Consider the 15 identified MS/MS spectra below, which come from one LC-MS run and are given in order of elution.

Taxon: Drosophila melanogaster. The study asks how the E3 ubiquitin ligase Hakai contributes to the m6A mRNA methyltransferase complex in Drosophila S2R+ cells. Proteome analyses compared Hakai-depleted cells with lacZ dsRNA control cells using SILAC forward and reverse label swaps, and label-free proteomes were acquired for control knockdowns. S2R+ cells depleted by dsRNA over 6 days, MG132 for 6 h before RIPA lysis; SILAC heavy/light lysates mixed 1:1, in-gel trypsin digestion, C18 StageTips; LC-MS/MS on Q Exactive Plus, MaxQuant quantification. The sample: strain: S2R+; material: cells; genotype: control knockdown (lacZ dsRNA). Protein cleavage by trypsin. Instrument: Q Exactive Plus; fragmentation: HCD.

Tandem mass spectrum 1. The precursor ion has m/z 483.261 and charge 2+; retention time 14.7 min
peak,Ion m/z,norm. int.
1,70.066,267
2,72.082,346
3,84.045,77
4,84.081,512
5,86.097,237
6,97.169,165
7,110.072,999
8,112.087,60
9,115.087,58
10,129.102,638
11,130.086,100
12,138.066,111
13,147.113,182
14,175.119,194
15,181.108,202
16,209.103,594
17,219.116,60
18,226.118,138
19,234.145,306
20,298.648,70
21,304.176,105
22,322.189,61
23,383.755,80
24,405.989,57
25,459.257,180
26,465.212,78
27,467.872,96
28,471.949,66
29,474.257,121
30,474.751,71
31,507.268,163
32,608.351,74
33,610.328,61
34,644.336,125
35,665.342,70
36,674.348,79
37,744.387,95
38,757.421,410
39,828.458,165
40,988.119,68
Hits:
- HALANPQSK (prob. 99%)
Backbone bonds with an ion: 6 of 8
Protein match: non-specific serine/threonine protein kinase (Gcn2, A0A0B4KHX7)
Residues: 916-924
What each peak is: y1 147.113; y2 234.145; y4 459.257; y6 644.336; y7 757.421; y8 828.458; b2 209.103; b3 322.189; b5 507.268; y1-H2O 129.102; y1-NH3 130.086; b3-H2O 304.176; a2 181.108; p-H2O 2+ 474.257; p-NH3 2+ 474.751; internal PQ 226.118; imm P 70.066; imm Q-NH3 84.045; imm K-NH3 84.081; imm L/I 86.097; imm H 110.072

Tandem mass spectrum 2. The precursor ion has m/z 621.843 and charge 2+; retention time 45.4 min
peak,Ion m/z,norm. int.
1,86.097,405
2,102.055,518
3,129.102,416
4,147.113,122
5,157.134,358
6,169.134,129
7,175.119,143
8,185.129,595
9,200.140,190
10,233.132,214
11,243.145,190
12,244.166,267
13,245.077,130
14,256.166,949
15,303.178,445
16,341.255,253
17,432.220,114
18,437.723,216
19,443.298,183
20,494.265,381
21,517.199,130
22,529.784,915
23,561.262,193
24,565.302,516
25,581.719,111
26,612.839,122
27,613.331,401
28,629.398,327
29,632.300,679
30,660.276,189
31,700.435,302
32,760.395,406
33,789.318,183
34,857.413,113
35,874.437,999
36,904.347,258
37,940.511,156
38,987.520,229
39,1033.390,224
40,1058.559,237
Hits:
- LAAINKAEEQR (prob. 99%)
Backbone bonds with an ion: 10 of 10
Protein match: Hypoxia up-regulated protein 1 (Grp170, O46067)
Residues: 661-671
What each peak is: y1 175.119; y2 303.178; y3 432.220; y4 561.262; y5 632.300; y6 760.395; y7 874.437; y7 2+ 437.723; y8 987.520; y8 2+ 494.265; y9 1058.559; y9 2+ 529.784; y10 2+ 565.302; b2 185.129; b3 256.166; b9 940.511; y7-NH3 857.413; a2 157.134; p-H2O 2+ 612.839; p-NH3 2+ 613.331; internal KA 200.140; internal NK 243.145; imm L/I 86.097; imm E 102.055
Probable co-eluting peptide: MRADGEEDEEASVAKPK, charge 3, m/z 621.29; its peaks: y1 147.113; y2 244.166; y4 443.298; y6 629.398; b6 660.276; y7 700.435; b7 789.318; b8 904.347; b9 1033.390

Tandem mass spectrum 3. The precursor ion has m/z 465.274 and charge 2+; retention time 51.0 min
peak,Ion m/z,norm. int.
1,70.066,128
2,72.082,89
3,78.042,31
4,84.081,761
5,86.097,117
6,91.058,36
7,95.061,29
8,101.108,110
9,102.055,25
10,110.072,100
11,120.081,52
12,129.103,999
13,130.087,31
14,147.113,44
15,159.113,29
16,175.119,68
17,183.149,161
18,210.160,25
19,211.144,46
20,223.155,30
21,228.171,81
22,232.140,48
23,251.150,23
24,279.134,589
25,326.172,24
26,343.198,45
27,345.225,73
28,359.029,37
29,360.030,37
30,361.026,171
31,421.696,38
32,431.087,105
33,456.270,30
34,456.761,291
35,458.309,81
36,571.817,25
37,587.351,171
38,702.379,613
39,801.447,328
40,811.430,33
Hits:
- KVDEIIGR (prob. 99%)
Backbone bonds with an ion: 7 of 7
Protein match: Ergic53, isoform A (ergic53, Q9V3A8)
Residues: 339-346
What each peak is: y1 175.119; y2 232.140; y3 345.225; y4 458.309; y5 587.351; y6 702.379; y7 801.447; b2 228.171; b3 343.198; b2-H2O 210.160; b2-NH3 211.144; b3-NH3 326.172; a1 101.108; p-H2O 2+ 456.270; p-NH3 2+ 456.761; imm V 72.082; imm K-NH3 84.081; imm L/I 86.097; imm E 102.055

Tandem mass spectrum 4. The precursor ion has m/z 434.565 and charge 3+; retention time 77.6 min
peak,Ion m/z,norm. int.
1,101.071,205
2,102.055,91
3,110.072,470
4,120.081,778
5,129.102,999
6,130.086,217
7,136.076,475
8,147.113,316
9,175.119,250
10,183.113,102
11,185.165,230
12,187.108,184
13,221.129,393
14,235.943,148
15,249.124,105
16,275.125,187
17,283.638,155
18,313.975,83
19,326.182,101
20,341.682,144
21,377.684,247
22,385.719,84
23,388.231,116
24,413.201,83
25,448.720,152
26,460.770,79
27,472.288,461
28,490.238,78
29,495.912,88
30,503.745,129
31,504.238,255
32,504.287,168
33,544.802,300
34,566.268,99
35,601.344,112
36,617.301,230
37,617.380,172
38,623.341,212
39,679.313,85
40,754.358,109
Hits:
- KAHNDIAEYLK (prob. 90%)
Backbone bonds with an ion: 3 of 10
What each peak is: y1 147.113; y5 623.341; b5 566.268; b5 2+ 283.638; y1-H2O 129.102; y1-NH3 130.086; b2-NH3 183.113; b5-NH3 2+ 275.125; imm E 102.055; imm H 110.072; imm Y 136.076

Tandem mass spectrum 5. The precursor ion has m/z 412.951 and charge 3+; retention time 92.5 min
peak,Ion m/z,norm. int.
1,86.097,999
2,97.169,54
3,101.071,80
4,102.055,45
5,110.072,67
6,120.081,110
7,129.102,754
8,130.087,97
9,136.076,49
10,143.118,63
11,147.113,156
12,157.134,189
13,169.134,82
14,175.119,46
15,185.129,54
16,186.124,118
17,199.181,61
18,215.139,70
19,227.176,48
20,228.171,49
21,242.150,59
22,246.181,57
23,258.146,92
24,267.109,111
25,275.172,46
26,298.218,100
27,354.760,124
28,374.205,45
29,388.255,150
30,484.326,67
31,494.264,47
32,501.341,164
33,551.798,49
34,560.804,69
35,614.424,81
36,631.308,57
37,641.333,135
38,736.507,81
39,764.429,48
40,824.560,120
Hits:
- GKVKPLLILQK (prob. 99%)
Backbone bonds with an ion: 7 of 10
What each peak is: y1 147.113; y2 275.172; y3 388.255; y4 501.341; y5 614.424; y7 824.560; b2 186.124; b7 736.507; y1-H2O 129.102; y1-NH3 130.087; y2-NH3 258.146; internal LL-CO 199.181; internal LL 227.176; internal KV 228.171; internal LQ 242.150; imm L/I 86.097; imm Q 101.071

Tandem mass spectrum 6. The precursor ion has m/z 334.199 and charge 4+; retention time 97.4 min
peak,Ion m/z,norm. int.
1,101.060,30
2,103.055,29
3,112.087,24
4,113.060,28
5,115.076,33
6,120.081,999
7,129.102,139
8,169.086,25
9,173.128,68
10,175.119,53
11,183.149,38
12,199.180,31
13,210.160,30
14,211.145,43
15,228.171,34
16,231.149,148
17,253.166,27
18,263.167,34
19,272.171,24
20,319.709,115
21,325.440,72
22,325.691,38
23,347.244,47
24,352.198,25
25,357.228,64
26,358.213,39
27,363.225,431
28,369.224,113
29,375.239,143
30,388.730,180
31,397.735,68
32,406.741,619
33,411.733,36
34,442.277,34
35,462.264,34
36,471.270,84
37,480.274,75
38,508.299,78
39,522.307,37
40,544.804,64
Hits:
- KVFFSSIRPPR (prob. 99%)
Backbone bonds with an ion: 9 of 10
Protein match: Staphylococcal nuclease domain-containing protein 1 (Tudor-SN, Q9W0S7)
Residues: 372-382
What each peak is: y1 175.119; y2 272.171; y3 369.224; y4 2+ 263.167; y5 2+ 319.709; y6 2+ 363.225; y7 2+ 406.741; y8 2+ 480.274; b2 228.171; b3 375.239; b4 522.307; y3-NH3 352.198; y4-NH3 508.299; y7-H2O 2+ 397.735; y8-H2O 2+ 471.270; y9-H2O 2+ 544.804; b2-H2O 210.160; b2-NH3 211.145; b3-H2O 357.228; b3-NH3 358.213; a3 347.244; imm R-NH3 112.087; imm F 120.081

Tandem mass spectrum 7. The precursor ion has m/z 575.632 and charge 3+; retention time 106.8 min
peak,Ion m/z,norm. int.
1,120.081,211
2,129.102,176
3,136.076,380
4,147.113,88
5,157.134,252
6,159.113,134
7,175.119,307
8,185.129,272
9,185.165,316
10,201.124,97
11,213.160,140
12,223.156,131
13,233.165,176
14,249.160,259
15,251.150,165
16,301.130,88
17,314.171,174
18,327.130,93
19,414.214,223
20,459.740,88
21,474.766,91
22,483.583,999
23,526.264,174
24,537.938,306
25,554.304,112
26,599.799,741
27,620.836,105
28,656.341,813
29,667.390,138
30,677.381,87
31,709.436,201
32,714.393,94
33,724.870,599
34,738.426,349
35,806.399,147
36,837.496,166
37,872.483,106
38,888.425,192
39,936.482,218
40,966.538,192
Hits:
- IYHLFHGLC[Nethylmaleimide]ANRR (prob. 99%)
Backbone bonds with an ion: 6 of 12
Protein match: Nuclear pore complex protein Nup205 (Nup205, Q8IQV9)
Residues: 1107-1119
What each peak is: y1 175.119; y8 2+ 526.264; y9 2+ 599.799; y10 2+ 656.341; y11 2+ 724.870; y11 3+ 483.583; y12 2+ 806.399; y12 3+ 537.938; b3 414.214; a2 249.160; internal HL-CO 223.156; internal HL 251.150; internal YH 301.130; imm F 120.081; imm Y 136.076
Probable co-eluting peptide: ALEVAIEHIR, charge 2, m/z 575.83; its peaks: b2 185.129; b3 314.171; y4 554.304; y5 667.390; y6 738.426; y7 837.496; y8 966.538

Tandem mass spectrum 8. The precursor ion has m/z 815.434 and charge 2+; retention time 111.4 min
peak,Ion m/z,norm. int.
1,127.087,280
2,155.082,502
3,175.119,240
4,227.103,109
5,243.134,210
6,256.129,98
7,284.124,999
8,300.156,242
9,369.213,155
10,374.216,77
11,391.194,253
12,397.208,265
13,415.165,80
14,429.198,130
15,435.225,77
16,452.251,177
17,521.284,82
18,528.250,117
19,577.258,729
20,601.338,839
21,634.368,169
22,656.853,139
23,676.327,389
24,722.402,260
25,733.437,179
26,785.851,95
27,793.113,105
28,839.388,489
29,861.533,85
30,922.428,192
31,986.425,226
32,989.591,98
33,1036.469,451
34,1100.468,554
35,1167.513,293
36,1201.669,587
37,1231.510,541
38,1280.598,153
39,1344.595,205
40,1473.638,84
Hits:
- ADIEPDQKVLFAQR (prob. 99%)
Backbone bonds with an ion: 10 of 13
What each peak is: y1 175.119; y3 374.216; y4 521.284; y5 634.368; y6 733.437; y7 861.533; y8 989.591; y10 1201.669; y10 2+ 601.338; y12 2+ 722.402; b3 300.156; b4 429.198; y11-H2O 2+ 656.853
Probable co-eluting peptide: GPELMNM[Oxidation]YVGESER, charge 2, m/z 814.36; its peaks: b2 155.082; b3 284.124; y3 391.194; b4 397.208; b5 528.250; y5 577.258; y6 676.327; y7 839.388; y8 986.425; y9 1100.468; y10 1231.510; y11 1344.595; y12 1473.638

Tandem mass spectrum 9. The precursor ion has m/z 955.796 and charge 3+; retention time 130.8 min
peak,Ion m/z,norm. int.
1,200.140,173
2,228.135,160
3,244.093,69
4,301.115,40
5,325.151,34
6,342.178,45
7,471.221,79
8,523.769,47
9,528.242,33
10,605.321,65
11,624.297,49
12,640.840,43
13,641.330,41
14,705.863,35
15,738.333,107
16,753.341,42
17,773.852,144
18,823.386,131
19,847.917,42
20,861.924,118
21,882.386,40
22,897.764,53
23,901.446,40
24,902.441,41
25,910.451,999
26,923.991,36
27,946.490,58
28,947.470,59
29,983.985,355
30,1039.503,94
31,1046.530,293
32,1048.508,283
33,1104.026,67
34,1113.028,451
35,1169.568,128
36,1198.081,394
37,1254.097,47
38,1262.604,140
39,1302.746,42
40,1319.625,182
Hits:
- NLNEGLEEFPPSEEAPQEAQVRPER (prob. 90%)
Backbone bonds with an ion: 11 of 24
Protein match: Intermembrane lipid transfer protein Vps13 (Vps13, A1Z713)
Residues: 1392-1416
What each peak is: y10 2+ 605.321; y11 2+ 640.840; y15 2+ 861.924; y16 2+ 910.451; y17 2+ 983.985; y18 2+ 1048.508; y19 2+ 1113.028; y20 2+ 1169.568; y21 2+ 1198.081; y22 2+ 1262.604; y23 2+ 1319.625; b2 228.135; b3 342.178; b4 471.221; b5 528.242; b6 641.330; y16-H2O 2+ 901.446; y18-H2O 2+ 1039.503; y19-H2O 2+ 1104.026; y22-NH3 2+ 1254.097; b3-NH3 325.151; b6-NH3 624.297; b7-NH3 753.341; b8-NH3 882.386; a2 200.140; internal NE 244.093; internal NEG 301.115

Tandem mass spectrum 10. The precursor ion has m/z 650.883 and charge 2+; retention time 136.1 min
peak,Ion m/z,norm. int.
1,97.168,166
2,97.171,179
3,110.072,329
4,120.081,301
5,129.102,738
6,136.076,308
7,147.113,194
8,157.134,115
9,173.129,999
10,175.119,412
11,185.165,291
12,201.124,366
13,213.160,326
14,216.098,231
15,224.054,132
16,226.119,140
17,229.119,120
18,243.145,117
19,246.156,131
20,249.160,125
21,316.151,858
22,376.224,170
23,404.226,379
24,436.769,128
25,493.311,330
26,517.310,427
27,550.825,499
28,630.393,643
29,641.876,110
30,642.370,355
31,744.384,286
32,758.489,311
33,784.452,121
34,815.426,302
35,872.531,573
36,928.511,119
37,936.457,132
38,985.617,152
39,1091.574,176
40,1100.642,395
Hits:
- SIDLNKLITQR (prob. 99%)
Backbone bonds with an ion: 8 of 10
What each peak is: y1 175.119; y3 404.226; y4 517.310; y5 630.393; y6 758.489; y7 872.531; y7 2+ 436.769; y8 985.617; y8 2+ 493.311; y9 1100.642; y9 2+ 550.825; b2 201.124; b3 316.151; b7 784.452; a2 173.129; p-H2O 2+ 641.876; p-NH3 2+ 642.370; internal ID 229.119; internal NK 243.145

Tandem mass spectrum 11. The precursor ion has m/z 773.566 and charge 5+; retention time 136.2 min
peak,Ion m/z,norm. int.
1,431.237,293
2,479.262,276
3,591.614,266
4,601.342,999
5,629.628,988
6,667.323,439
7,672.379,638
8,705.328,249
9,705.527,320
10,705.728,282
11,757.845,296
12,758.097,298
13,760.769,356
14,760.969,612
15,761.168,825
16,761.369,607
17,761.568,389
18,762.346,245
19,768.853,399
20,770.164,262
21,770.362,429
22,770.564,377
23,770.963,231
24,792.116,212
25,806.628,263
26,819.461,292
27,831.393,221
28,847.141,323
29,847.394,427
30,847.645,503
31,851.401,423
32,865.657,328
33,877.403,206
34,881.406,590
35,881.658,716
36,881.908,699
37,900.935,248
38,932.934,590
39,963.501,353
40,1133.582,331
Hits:
- DLIHYGNWEHRDVHNLYGHM[Oxidation]HLM[Oxidation]GSFAGLQQR (prob. 90%)
Backbone bonds with an ion: 11 of 31
Protein match: Glucosidase II subunit alpha (GCS2alpha, Q7KMM4)
Residues: 537-568
What each peak is: y3 431.237; y5 601.342; y6 672.379; y9 963.501; y15 2+ 851.401; y16 2+ 932.934; y29 5+ 705.328; b4 479.262; b12 2+ 768.853; b14 3+ 591.614; b15 3+ 629.628; b16 3+ 667.323; y16-CH4SO 2+ 900.935; p-CH4SO 5+ 760.769; p-NH3 5+ 770.164; y29 5+ 13C 705.527; y29 5+ 13C2 705.728; p-CH4SO 5+ 13C 760.969; p-CH4SO 5+ 13C2 761.168; p-CH4SO 5+ 13C3 761.369; p-NH3 5+ 13C 770.362; p-NH3 5+ 13C2 770.564

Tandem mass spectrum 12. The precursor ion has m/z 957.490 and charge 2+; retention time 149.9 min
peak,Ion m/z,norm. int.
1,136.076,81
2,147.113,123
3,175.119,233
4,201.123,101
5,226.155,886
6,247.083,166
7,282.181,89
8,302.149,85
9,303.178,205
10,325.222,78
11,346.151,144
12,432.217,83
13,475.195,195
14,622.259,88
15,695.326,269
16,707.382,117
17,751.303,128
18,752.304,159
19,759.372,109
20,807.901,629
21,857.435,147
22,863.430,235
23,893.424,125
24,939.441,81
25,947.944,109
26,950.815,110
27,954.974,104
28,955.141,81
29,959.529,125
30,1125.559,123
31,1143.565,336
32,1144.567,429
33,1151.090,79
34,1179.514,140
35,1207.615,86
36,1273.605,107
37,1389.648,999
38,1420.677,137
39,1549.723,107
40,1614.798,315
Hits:
- ISVPKPIC[Nethylmaleimide]EDANLYAR (prob. 90%)
Backbone bonds with an ion: 7 of 15
What each peak is: y1 175.119; y6 707.382; y9 1179.514; y11 1389.648; y11 2+ 695.326; y12 2+ 759.372; y13 1614.798; y13 2+ 807.901; y14 2+ 857.435; b2 201.123; b3-H2O 282.181; internal PK 226.155; internal VPK 325.222; imm Y 136.076

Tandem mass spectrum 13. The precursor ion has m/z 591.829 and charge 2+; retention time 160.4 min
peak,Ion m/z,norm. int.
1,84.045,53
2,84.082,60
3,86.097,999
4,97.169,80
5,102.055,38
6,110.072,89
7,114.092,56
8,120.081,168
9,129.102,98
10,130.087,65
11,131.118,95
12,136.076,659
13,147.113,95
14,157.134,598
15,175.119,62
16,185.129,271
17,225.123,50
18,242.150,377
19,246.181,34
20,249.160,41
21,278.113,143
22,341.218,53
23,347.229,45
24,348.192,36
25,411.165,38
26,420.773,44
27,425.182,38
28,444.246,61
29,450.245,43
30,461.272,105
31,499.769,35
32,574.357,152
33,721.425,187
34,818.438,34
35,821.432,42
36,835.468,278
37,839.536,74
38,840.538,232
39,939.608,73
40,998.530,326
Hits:
- ALYNFLNTVK (prob. 99%)
Backbone bonds with an ion: 8 of 9
Protein match: Poly [ADP-ribose] polymerase (Parp, P35875)
Residues: 332-341
What each peak is: y1 147.113; y2 246.181; y3 347.229; y4 461.272; y5 574.357; y6 721.425; y7 835.468; y8 998.530; y8 2+ 499.769; b2 185.129; b3 348.192; y1-H2O 129.102; y1-NH3 130.087; y4-NH3 444.246; y7-NH3 818.438; a2 157.134; internal YN 278.113; internal YNF 425.182; imm K-NH3 84.082; imm L/I 86.097; imm F 120.081; imm Y 136.076

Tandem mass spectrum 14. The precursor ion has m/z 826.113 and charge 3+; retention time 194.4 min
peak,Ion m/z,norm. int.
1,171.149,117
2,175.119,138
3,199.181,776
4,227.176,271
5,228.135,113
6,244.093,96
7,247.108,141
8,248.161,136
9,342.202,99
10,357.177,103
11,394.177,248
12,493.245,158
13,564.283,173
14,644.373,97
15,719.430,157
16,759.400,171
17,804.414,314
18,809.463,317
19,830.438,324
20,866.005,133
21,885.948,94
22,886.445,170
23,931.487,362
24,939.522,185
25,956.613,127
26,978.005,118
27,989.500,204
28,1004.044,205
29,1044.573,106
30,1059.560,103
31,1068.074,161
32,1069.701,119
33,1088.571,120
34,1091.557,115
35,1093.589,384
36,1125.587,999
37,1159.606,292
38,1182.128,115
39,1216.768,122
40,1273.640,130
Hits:
- IIDQEM[Oxidation]ISTLRNDLVTGTLVTK (prob. 90%)
Backbone bonds with an ion: 9 of 21
Protein match: Girdin, isoform A (Girdin, Q9VZT7)
Residues: 699-720
What each peak is: y2 248.161; y7 719.430; y15 2+ 809.463; y16 2+ 866.005; y17 2+ 939.522; y18 2+ 1004.044; y19 2+ 1068.074; y20 2+ 1125.587; y21 2+ 1182.128; b2 227.176; b3 342.202; y19-NH3 2+ 1059.560; y20-CH4SO 2+ 1093.589; a2 199.181; internal DQ 244.093; internal IDQ 357.177

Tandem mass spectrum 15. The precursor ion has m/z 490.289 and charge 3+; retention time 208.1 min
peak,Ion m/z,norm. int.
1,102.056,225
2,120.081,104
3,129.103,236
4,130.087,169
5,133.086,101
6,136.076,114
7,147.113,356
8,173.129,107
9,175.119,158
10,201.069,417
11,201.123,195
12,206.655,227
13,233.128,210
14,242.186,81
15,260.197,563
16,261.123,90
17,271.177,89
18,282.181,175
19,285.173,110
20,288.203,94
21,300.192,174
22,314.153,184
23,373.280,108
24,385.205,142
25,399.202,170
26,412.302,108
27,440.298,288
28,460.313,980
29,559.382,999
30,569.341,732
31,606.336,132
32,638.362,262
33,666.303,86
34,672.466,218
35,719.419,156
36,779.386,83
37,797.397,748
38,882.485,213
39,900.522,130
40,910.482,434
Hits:
- IRGLEC[Nethylmaleimide]LVSILK (prob. 99%)
Backbone bonds with an ion: 8 of 11
Protein match: LD29171p (Sec71, Q9VJW1)
Residues: 503-514
What each peak is: y1 147.113; y2 260.197; y3 373.280; y4 460.313; y5 559.382; y6 672.466; y7 900.522; b4 440.298; b5 569.341; b5 2+ 285.173; b6 797.397; b6 2+ 399.202; b7 910.482; y1-H2O 129.103; y1-NH3 130.087; y2-H2O 242.186; b6-H2O 779.386; a4 412.302; a7 882.485; internal SI-CO 173.129; internal SI 201.123; internal LVS-H2O 282.181; internal LVS 300.192; imm E 102.056